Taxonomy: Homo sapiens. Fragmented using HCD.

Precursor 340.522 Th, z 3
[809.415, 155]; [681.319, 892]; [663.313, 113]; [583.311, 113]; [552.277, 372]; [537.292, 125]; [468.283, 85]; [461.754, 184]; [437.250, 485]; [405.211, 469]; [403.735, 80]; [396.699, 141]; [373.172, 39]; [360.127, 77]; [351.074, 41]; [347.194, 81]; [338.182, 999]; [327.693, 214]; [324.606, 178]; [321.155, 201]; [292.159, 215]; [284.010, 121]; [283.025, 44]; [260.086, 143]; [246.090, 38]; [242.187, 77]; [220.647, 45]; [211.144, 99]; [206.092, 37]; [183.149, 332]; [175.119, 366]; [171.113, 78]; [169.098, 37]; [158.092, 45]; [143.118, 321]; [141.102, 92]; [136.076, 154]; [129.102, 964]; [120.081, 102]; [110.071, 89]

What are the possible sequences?
PIKEDVYR
Assignment confidence: secure, 99%

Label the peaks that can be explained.
175.119 [y1], 338.182 [y2], 437.250 [y3], 552.277 [y4], 681.319 [y5], 809.415 [y6], 405.211 [y6^2], 461.754 [y7^2], 211.144 [b2], 468.283 [b4], 583.311 [b5], 292.159 [b5^2], 158.092 [y1-NH3], 321.155 [y2-NH3], 663.313 [y5-H2O], 396.699 [y6-NH3^2], 183.149 [a2], 242.187 [int. IK], 373.172 [int. KED], 136.076 [imm. Y]

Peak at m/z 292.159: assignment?
The peak at m/z 292.159 is assigned to b5^2, which represents the first 5 residues (PIKED), charge 2+.

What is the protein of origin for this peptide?
Palmitoyl-protein thioesterase 1 (PPT1, P50897), residues 189 to 196.

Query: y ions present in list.
y1, y2, y3, y4, y5, y6 and y7.

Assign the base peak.
mz=338.182; ion=y2; description=the last 2 residues (YR), charge 1+